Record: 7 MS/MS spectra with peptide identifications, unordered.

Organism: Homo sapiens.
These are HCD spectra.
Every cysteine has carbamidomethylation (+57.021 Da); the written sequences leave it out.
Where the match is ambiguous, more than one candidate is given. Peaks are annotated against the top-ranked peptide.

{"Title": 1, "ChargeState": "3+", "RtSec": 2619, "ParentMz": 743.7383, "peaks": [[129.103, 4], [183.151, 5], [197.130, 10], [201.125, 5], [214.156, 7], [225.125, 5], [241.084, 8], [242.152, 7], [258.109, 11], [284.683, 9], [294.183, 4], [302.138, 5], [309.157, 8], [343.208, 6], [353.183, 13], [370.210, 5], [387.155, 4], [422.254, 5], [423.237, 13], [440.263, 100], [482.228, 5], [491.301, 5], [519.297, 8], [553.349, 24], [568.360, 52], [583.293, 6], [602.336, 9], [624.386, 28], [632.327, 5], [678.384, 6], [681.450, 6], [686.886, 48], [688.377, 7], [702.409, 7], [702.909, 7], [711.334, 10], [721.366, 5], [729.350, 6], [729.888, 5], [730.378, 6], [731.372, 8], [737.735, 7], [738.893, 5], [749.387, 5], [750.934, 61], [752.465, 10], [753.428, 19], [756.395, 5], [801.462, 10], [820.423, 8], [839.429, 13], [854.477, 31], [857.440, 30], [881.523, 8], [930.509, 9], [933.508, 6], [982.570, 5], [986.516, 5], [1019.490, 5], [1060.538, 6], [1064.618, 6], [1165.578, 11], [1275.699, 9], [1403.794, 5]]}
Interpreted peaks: 214.16 is internal-QL-28, 242.15 is internal-QL, 258.11 is internal-QE, 302.14 is internal-TEA, 309.16 is internal-PPGG, 343.21 is y3, 353.18 is internal-TPPG, 370.21 is internal-QLQ, 387.16 is internal-QEE, 422.25 is y4-18, 423.24 is y4-17, 440.26 is y4, 519.30 is internal-PPGGPL, 553.35 is y5, 583.29 is b11(2+), 624.39 is y6, 686.89 is y14(2+), 688.38 is b13(2+), 729.89 is b14-18(2+), 730.38 is b14-17(2+), 737.74 is precursor-18(3+), 738.89 is b14(2+), 753.43 is y7, 756.40 is b6, 839.43 is b7-18, 854.48 is y8, 857.44 is b7, 1064.62 is y10, 1165.58 is b11, 1275.70 is y13
Top hit: KQLQEETPPGGPLTEALPPAR
Confidence: 99%

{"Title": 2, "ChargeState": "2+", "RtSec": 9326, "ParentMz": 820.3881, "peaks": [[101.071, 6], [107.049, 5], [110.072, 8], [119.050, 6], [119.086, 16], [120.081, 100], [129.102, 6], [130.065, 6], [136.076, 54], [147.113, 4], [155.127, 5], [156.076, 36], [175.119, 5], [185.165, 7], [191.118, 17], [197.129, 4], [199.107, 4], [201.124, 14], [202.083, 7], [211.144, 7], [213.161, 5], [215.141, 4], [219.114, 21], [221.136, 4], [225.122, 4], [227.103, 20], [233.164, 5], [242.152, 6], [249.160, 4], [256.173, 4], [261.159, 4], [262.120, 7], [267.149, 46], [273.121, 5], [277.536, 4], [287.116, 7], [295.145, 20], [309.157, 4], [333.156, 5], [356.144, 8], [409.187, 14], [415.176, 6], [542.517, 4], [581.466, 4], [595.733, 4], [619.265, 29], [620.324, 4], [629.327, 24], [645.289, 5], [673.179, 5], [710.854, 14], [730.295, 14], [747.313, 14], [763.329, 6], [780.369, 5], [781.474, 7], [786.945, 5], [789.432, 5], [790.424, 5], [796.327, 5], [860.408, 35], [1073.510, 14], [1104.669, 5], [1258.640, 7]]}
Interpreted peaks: 101.07 is Q immonium, 110.07 is H immonium, 120.08 is F immonium, 156.08 is y1, 185.17 is internal-VL-28, 202.08 is internal-NS, 213.16 is internal-VL, 242.15 is internal-LQ, 262.12 is internal-FN, 267.15 is a2, 273.12 is internal-NSA, 287.12 is y2, 295.15 is b2, 333.16 is internal-QGF, 409.19 is b3, 415.18 is y3, 619.27 is y5, 730.30 is y6-17, 747.31 is y6, 763.33 is b7-17, 780.37 is b7, 860.41 is y7, 1073.51 is y9
Top hit: FFNSANVLQGFQMH
Confidence: 99%

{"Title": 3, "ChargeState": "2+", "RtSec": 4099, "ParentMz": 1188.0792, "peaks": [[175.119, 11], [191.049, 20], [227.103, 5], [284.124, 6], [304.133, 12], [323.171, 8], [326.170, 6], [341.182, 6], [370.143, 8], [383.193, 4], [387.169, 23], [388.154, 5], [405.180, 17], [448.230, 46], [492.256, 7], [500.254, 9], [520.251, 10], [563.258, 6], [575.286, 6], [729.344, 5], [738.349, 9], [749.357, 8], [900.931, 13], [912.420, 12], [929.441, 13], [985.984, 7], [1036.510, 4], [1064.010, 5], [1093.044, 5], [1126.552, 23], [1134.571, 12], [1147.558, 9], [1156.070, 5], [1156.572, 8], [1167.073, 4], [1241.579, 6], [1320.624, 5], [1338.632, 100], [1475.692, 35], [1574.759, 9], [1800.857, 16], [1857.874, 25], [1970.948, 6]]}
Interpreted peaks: 175.12 is y1, 191.05 is b1, 227.10 is internal-PE, 284.12 is internal-GPE, 304.13 is b2, 326.17 is internal-PEV, 341.18 is b3-64, 383.19 is internal-GPEV, 387.17 is b3-18, 405.18 is b3, 448.23 is y3, 500.25 is b4-18, 563.26 is y4, 575.29 is b5, 729.34 is y12-18(2+), 738.35 is y12(2+), 749.36 is y6, 900.93 is y15(2+), 912.42 is y7, 929.44 is y16(2+), 985.98 is y17(2+), 1036.51 is y18(2+), 1093.04 is y19(2+), 1126.55 is y9, 1134.57 is b10, 1156.07 is precursor-64(2+), 1156.57 is precursor-64(2+) M+1, 1241.58 is y10, 1320.62 is y11-18, 1338.63 is y11, 1475.69 is y12, 1574.76 is y13, 1800.86 is y15, 1857.87 is y16, 1970.95 is y17
Top hit: (carb)-M(ox)LTLGPEVHPDTIYSVDWSR
Confidence: 99%

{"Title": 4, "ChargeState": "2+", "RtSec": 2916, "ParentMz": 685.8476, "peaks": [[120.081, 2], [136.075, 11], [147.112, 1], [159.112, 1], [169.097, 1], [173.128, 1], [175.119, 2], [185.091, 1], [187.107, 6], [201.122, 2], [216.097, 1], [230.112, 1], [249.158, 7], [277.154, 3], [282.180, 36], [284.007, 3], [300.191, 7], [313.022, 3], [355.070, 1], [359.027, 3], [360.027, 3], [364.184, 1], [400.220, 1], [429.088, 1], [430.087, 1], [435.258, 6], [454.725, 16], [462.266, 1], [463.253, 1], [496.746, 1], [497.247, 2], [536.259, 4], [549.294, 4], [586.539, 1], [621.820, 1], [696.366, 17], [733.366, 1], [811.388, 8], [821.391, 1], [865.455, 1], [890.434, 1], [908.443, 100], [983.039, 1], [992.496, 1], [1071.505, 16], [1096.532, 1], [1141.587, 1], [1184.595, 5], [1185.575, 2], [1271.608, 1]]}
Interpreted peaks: 120.08 is F immonium, 136.08 is Y immonium, 159.11 is a2, 169.10 is b2-18, 173.13 is internal-SL-28, 175.12 is y1, 187.11 is b2, 201.12 is internal-SL, 249.16 is internal-LY-28, 277.15 is internal-LY, 282.18 is b3-18, 300.19 is b3, 364.18 is internal-SLY, 435.26 is a4, 454.73 is y8(2+), 462.27 is y4, 463.25 is b4, 536.26 is y9(2+), 549.29 is y5, 696.37 is y6, 811.39 is y7, 890.43 is y8-18, 908.44 is y8, 1071.51 is y9, 1184.60 is y10, 1271.61 is y11
Top hit: VSLYPDFSSLSR
Confidence: 99%

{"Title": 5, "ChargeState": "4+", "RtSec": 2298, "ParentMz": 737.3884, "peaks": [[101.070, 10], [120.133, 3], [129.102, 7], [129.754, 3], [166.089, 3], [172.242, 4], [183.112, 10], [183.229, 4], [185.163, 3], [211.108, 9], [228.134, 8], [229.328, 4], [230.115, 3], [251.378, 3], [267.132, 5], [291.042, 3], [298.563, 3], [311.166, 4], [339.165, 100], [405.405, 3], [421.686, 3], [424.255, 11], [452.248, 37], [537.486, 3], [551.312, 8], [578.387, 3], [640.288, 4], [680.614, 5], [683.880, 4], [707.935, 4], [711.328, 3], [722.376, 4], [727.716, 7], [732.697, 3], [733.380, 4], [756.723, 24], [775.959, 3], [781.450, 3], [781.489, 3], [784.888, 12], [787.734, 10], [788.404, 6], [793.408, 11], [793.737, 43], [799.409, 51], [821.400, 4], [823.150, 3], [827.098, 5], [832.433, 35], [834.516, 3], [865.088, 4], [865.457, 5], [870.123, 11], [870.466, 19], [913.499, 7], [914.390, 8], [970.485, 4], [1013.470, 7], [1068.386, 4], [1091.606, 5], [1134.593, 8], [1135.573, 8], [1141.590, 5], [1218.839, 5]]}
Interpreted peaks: 101.07 is Q immonium, 166.09 is y1, 183.11 is a2, 211.11 is b2, 228.13 is internal-VQ, 267.13 is y2, 311.17 is a3, 339.17 is b3, 424.26 is a4, 452.25 is b4, 551.31 is b5, 727.72 is y22(3+), 756.72 is y23(3+), 784.89 is y16(2+), 799.41 is y24(3+), 832.43 is y25(3+), 870.12 is y26(3+), 914.39 is y9, 1013.47 is y10, 1134.59 is y23(2+), 1141.59 is y11
Top hit: (pyro)-QVQLVQSGAEVKKPGSSVKVSCKASGGTF
Confidence: 90%

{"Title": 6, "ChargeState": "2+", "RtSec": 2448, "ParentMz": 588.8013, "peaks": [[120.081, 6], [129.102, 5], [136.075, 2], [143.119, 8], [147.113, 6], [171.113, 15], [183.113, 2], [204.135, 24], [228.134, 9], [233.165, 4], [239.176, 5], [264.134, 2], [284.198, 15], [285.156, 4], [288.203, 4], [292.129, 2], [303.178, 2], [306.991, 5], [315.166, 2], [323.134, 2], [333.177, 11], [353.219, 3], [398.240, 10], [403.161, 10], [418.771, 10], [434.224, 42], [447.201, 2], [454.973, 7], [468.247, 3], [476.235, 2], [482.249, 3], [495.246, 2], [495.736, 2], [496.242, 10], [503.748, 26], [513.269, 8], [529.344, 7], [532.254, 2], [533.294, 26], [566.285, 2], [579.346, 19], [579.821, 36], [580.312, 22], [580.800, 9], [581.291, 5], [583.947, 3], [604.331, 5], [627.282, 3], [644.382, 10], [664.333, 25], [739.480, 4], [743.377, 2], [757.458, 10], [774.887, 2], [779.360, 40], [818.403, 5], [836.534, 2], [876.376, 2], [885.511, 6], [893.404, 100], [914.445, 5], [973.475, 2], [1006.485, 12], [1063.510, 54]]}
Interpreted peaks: 129.10 is y1-18, 143.12 is a2, 147.11 is y1, 171.11 is b2, 204.14 is y2, 228.13 is internal-IN, 284.20 is b3, 285.16 is internal-GIN, 315.17 is y3-18, 333.18 is y3, 398.24 is b4, 434.22 is y4, 447.20 is y8(2+), 496.24 is b5-17, 503.75 is y9(2+), 513.27 is b5, 532.25 is y10(2+), 533.29 is y5, 627.28 is b6-17, 664.33 is y6, 743.38 is b7, 779.36 is y7, 876.38 is y8-17, 893.40 is y8, 973.48 is b9, 1006.49 is y9, 1063.51 is y10
Top hit: LGINDMVTEGK
Confidence: 99%

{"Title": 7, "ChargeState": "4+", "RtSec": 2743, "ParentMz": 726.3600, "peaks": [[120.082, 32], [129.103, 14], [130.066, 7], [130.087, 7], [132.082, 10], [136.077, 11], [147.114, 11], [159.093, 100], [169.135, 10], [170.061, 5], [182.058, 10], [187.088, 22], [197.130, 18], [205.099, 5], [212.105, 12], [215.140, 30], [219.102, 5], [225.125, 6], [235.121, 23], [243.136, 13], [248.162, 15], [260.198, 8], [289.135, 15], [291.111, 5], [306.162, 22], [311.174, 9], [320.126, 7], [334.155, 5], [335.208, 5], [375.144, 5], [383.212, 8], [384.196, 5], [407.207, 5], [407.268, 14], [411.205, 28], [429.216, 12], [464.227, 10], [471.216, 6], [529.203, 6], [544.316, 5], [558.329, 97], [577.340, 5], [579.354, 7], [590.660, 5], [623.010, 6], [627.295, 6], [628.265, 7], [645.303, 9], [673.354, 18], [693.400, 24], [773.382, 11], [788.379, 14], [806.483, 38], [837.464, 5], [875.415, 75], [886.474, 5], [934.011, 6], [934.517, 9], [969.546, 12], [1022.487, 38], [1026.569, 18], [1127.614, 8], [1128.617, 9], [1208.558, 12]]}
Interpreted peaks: 120.08 is F immonium, 129.10 is y1-18, 130.09 is y1-17, 136.08 is Y immonium, 147.11 is y1, 159.09 is W immonium, 212.11 is internal-PN, 215.14 is internal-EL-28, 225.13 is internal-EL-18, 243.14 is internal-EL, 248.16 is y2, 306.16 is internal-WF-28, 311.17 is internal-PNV, 334.16 is internal-WF, 411.21 is internal-ELW-18, 429.22 is internal-ELW, 558.33 is y5, 673.35 is y6, 788.38 is y7, 875.42 is y8, 1022.49 is y9, 1208.56 is y10
Top hit: (carb)-PELPYMRPPLSKELWFSDDPNVTK
Confidence: 90%